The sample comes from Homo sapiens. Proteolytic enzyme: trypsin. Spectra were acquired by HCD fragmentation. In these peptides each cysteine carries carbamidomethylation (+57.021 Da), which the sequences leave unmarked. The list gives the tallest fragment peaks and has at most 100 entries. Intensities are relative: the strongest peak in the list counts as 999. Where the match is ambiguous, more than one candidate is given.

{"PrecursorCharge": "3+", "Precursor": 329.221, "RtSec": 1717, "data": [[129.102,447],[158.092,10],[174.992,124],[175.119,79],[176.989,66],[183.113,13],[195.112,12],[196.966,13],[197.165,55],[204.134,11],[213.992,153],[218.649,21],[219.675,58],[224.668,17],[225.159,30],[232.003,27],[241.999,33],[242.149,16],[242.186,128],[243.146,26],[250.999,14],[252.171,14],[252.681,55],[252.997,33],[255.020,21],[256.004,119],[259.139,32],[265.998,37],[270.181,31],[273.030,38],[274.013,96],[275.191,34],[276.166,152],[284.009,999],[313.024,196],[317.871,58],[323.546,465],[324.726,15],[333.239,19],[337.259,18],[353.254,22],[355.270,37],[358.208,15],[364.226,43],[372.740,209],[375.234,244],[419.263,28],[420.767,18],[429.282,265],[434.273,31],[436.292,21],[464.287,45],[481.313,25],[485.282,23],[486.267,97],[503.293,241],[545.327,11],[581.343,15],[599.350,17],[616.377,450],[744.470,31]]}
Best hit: KLKIQVTR
Est. probability: 50%
Competing matches: KLKLQVTR (confidence 50%)
Fragment annotation, assuming the first: y1 (175.119), y2 (276.166), y3 (375.234), y4 (503.293), y5 (616.377), y6 (744.470), y6²⁺ (372.740), y7²⁺ (429.282), b2 (242.186), y1-NH3 (158.092), y2-NH3 (259.139), y3-NH3 (358.208), y4-H2O (485.282), y4-NH3 (486.267), y4-H2O²⁺ (243.146), y5-NH3 (599.350), y6-NH3²⁺ (364.226), y7-NH3²⁺ (420.767), b2-NH3 (225.159), b3-NH3 (353.254), prec-NH3³⁺ (323.546), internal IQ (242.149), internal LKI (355.270)